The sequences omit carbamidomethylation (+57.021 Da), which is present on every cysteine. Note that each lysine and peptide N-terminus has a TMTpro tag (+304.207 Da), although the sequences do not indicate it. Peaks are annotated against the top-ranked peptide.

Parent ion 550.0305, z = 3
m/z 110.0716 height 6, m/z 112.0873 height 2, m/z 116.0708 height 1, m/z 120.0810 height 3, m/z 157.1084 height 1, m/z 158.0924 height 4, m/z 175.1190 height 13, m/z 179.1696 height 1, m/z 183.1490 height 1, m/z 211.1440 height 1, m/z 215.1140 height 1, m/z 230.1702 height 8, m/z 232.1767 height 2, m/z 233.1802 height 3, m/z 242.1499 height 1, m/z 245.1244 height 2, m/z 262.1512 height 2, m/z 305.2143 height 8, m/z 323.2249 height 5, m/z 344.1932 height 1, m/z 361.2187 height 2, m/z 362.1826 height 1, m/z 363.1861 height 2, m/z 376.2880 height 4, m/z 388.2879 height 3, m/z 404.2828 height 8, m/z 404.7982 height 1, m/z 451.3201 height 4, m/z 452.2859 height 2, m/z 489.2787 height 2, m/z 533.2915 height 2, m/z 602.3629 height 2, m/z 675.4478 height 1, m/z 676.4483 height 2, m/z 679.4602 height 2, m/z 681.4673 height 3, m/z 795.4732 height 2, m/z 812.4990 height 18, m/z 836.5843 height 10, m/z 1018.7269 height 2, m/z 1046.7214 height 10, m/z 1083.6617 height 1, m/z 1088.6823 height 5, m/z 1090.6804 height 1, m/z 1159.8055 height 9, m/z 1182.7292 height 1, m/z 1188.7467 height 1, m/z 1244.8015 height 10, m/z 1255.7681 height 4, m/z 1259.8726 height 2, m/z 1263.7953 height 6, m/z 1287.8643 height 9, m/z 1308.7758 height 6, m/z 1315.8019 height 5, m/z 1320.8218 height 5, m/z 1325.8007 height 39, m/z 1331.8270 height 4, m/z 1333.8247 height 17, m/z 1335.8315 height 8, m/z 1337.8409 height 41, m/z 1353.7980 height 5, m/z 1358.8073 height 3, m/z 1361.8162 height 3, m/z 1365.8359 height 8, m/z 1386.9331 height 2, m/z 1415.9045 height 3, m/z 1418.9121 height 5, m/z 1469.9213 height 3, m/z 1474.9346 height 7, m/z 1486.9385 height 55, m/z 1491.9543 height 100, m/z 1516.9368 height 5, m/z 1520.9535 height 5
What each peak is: y1 175.1190, y2 262.1512, y3 361.2187, y4 489.2787, y5 602.3629, y7 812.4990, y8 1244.8015, b1 404.2828, b2 836.5843, b4 1046.7214, b5 1159.8055, b6 1287.8643, b7 1386.9331, y1-H2O 157.1084, y1-NH3 158.0924, y2-NH3 245.1244, y3-NH3 344.1932, y7-NH3 795.4732, a1 376.2880, a4 1018.7269, a6 1259.8726, PLLQ internal 452.2859, imm(R-NH3) 112.0873, tag ion 305.2143
Proposed sequence: VKPLLQVSR
Estimated confidence: 99%
PTMs: only the fixed ones; Theoretical neutral mass: 1647.0693 Da; Precursor error: +0.3 ppm; Share of listed intensity explained: 24%; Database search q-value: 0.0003; Species: Python bivittatus; Residues the ladder does not order: P3-L4

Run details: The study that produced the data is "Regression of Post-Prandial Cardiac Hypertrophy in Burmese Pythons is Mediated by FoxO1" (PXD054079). Sample organism: Python bivittatus. Sample conditions: material: heart ventricle tissue; mixed: pooled feeding timepoints (TMT multiplex). The digest was prepared with trypsin. The data come from Q Exactive HF-X. Where isotope peaks gave a fragment's charge, it was converted to its singly charged m/z.